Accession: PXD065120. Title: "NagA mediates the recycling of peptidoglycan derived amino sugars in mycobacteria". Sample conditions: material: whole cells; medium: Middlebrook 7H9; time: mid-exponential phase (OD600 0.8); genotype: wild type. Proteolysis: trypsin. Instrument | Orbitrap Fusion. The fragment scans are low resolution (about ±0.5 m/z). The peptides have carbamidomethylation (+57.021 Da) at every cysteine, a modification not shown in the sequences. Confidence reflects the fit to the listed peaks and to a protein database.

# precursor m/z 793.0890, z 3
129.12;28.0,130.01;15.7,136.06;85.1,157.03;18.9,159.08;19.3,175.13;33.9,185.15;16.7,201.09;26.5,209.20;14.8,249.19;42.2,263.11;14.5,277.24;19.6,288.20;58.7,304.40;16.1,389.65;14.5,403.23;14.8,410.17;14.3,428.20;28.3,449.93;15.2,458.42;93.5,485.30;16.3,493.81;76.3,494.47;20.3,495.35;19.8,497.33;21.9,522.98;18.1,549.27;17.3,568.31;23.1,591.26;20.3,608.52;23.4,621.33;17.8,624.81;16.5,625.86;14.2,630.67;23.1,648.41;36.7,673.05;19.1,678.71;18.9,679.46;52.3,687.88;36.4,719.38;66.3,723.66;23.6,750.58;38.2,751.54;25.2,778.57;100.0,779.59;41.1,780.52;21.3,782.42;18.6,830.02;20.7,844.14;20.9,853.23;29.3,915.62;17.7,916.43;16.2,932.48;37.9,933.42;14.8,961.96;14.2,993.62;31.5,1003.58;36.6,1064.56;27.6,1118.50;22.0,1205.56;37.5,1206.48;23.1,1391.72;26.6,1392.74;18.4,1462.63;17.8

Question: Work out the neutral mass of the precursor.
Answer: The calculation (m/z − 1.00728) × 3 returns 2376.245 Da.

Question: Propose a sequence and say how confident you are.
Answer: RGAPLLAVHAWSDANVAGYPGVR
How sure: 99%

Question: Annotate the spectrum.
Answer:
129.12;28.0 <a1>,130.01;15.7 <?>,136.06;85.1 <immonium Y>,157.03;18.9 <?>,159.08;19.3 <immonium W>,175.13;33.9 <y1>,185.15;16.7 <?>,201.09;26.5 <?>,209.20;14.8 <?>,249.19;42.2 <?>,263.11;14.5 <?>,277.24;19.6 <?>,288.20;58.7 <?>,304.40;16.1 <?>,389.65;14.5 <?>,403.23;14.8 <?>,410.17;14.3 <?>,428.20;28.3 <y4>,449.93;15.2 <?>,458.42;93.5 <b9²⁺>,485.30;16.3 <?>,493.81;76.3 <b10²⁺>,494.47;20.3 <?>,495.35;19.8 <?>,497.33;21.9 <?>,522.98;18.1 <?>,549.27;17.3 <?>,568.31;23.1 <?>,591.26;20.3 <y5>,608.52;23.4 <b6>,621.33;17.8 <b12-H2O²⁺>,624.81;16.5 <?>,625.86;14.2 <?>,630.67;23.1 <b12²⁺>,648.41;36.7 <y6>,673.05;19.1 <?>,678.71;18.9 <?>,679.46;52.3 <b7>,687.88;36.4 <b13²⁺>,719.38;66.3 <y7>,723.66;23.6 <b14²⁺>,750.58;38.2 <?>,751.54;25.2 <?>,778.57;100.0 <b8>,779.59;41.1 <b8+i>,780.52;21.3 <?>,782.42;18.6 <?>,830.02;20.7 <b16²⁺>,844.14;20.9 <?>,853.23;29.3 <?>,915.62;17.7 <b9>,916.43;16.2 <?>,932.48;37.9 <y9>,933.42;14.8 <y9+i>,961.96;14.2 <?>,993.62;31.5 <?>,1003.58;36.6 <y10>,1064.56;27.6 <?>,1118.50;22.0 <y11>,1205.56;37.5 <y12>,1206.48;23.1 <y12+i>,1391.72;26.6 <y13>,1392.74;18.4 <y13+i>,1462.63;17.8 <y14>

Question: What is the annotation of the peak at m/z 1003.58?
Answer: m/z 1003.58 is labelled y10, which refers to the last 10 residues (ANVAGYPGVR), charge 1+.